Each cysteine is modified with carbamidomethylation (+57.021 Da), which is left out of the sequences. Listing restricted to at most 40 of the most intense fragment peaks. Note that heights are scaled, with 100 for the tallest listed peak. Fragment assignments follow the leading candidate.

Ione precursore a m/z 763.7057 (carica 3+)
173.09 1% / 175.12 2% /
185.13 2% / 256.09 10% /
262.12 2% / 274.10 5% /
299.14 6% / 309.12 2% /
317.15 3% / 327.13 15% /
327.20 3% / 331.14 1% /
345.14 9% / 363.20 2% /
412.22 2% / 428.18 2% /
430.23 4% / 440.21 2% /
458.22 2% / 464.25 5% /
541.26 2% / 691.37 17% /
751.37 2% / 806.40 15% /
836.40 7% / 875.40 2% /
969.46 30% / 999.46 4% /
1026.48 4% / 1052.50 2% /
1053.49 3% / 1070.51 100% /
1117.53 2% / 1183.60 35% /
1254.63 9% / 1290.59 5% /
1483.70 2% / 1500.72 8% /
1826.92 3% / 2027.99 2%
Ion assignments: 262.12 = b2, 331.14 = b3-18, 806.40 = y14-17^2, 836.40 = y7, 999.46 = y8, 1290.59 = y11, 1483.70 = y13-17, 1500.72 = y13, 1826.92 = y16, 2027.99 = y18
Leading candidate: [Carbamyl]-AFSNPTKPIGSFYSEEESKK - 0.40

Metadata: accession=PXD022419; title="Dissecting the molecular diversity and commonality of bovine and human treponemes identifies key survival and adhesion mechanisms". Cleavage enzyme: trypsin. What were the spectra measured on? Q Exactive.